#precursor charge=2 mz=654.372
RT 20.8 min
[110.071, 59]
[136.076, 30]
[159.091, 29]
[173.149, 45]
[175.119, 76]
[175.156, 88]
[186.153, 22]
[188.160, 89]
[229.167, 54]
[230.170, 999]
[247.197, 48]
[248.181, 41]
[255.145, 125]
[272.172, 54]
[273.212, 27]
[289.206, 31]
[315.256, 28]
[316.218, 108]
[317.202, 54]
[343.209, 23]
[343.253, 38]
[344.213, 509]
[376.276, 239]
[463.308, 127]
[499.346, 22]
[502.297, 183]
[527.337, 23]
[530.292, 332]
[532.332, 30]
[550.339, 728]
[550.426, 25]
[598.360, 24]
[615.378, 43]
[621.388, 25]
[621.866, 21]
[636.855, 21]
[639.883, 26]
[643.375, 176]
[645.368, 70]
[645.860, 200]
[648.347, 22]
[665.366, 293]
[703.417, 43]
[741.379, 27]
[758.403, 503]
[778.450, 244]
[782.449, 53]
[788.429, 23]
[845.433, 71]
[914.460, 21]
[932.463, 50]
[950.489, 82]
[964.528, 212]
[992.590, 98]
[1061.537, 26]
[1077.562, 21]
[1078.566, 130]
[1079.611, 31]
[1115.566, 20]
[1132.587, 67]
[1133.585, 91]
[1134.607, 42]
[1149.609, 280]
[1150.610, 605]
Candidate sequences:
- (+229.16)-NWLDSSK(+229.16)	0.99
Mods: a TMT 6/10/11-plex tag on the N-terminus and a TMT 6/10/11-plex tag on K7
Theoretical neutral mass: 1306.7287 Da
Bonds covered: 6 of 6
Source protein: Erythrocyte membrane protein band 4.1 like 2 (EPB41L2, A0A8V0XPT4)
Location: 252-258
Protein's organism: Gallus gallus
Residues whose order the peaks leave open: none
Marked peaks:
230.170 intact tag
550.339 y3+
344.213 b1+
758.403 b4+
530.292 b2+
665.366 y4+
778.450 y5+
376.276 y1+
964.528 y6+
645.860 prec-NH3++
502.297 a2+
643.375 b3+
463.308 y2+
316.218 a1+
845.433 b5+
645.368 prec-H2O++
932.463 b6+
615.378 a3+
532.332 y3-H2O+
159.091 imm(W)
741.379 b4-NH3+
914.460 b6-H2O+

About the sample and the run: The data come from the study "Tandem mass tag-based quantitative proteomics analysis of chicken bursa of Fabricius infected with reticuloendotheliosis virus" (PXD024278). Taxonomy: Gallus gallus. Sample conditions: strain: specific-pathogen-free chicken; material: bursa of Fabricius; fraction: 5. Proteins were proteolysed with trypsin. Measured on Q Exactive Plus (HCD).